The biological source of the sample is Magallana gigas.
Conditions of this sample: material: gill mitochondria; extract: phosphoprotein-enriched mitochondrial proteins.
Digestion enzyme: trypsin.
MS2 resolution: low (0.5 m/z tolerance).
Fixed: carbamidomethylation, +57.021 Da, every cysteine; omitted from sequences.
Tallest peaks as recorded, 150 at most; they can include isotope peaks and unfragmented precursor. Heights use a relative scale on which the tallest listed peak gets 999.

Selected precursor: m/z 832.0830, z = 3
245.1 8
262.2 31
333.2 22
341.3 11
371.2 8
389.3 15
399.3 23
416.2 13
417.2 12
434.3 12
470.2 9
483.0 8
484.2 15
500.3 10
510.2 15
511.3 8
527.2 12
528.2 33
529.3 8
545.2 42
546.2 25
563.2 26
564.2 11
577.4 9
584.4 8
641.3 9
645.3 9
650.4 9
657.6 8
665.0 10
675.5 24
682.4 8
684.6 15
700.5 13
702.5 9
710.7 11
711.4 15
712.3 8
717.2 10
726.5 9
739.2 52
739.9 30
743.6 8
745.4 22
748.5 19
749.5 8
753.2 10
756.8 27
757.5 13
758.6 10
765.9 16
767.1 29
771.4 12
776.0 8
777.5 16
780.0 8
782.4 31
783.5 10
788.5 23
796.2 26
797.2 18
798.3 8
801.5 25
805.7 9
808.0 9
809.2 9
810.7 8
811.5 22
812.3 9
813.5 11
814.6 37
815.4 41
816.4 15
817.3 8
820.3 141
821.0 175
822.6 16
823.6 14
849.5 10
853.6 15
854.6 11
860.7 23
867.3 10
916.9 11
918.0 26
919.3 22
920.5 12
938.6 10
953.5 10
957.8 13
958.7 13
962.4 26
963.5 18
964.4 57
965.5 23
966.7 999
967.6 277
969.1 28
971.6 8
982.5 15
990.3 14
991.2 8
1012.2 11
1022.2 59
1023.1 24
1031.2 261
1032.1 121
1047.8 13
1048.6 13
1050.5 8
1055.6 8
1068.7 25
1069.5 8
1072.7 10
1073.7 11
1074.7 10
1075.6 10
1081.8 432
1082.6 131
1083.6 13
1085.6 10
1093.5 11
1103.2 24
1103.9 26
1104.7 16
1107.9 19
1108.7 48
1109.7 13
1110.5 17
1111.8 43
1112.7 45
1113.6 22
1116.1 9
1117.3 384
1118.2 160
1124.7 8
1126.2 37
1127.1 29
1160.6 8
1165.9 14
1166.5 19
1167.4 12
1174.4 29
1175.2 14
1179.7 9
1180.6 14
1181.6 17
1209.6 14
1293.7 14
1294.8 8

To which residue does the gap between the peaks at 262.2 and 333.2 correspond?
Here the gap is 71.0, a match for alanine (A) with its residue mass of 71.0.

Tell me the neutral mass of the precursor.
2493.227 Da, i.e. (m/z − 1.00728) × 3.

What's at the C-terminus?
It is lysine (K).

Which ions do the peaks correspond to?
262.2 [b2]; 333.2 [b3]; 545.2 [b5-18]; 563.2 [b5]; 564.2 [b5 M+1]; 767.1 [b14^2]; 796.2 [y14^2]; 815.4 [b15-18^2]; 860.7 [y15^2]; 918.0 [y16^2]; 962.4 [y8]; 963.5 [y8 M+1]; 966.7 [y17^2]; 1031.2 [y18^2]; 1081.8 [y19^2]; 1117.3 [y20^2]

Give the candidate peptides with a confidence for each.
  FNATEPDELGLEESDVINVFKK - firm, 99%

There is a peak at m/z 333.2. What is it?
It is b3 at m/z 333.2: the first 3 residues (FNA), charge 1+.